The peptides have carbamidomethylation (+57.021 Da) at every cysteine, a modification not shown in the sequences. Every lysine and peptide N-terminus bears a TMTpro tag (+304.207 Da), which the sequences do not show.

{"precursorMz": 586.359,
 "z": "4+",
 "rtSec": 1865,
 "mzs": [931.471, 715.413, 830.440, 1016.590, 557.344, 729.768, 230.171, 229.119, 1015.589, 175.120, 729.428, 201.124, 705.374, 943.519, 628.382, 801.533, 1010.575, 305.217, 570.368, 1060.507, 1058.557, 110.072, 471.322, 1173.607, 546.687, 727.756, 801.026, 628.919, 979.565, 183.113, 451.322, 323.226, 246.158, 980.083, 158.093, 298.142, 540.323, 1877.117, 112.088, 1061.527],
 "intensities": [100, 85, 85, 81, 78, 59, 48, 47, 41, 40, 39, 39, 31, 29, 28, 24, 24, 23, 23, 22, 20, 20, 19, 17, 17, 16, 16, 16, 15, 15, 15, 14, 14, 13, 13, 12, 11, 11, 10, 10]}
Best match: KKIEPEAMLQSR (99%)
Share of listed intensity explained: 26% | Bond coverage: 6 of 11 | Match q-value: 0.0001 | Protein: Band 4.1-like protein 1 (Epb41l1, Q9Z2H5) | Residues: 708-719 | Taxon: Mus musculus
Peak labels: 175.120 [y1] | 705.374 [y6] | 931.471 [y8] | 1060.507 [y9] | 1173.607 [y10] | 471.322 [b4(3+)] | 546.687 [b6(3+)] | 570.368 [b7(3+)] | 158.093 [y1-NH3] | 298.142 [int(PEA)] | 112.088 [imm. R-NH3] | 305.217 [tag ion]

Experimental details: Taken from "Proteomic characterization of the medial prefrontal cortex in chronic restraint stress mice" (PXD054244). Sample from Mus musculus. Sample conditions: material: medial prefrontal cortex. Digestion of the proteins employed trypsin. The instrument was Orbitrap Fusion Lumos.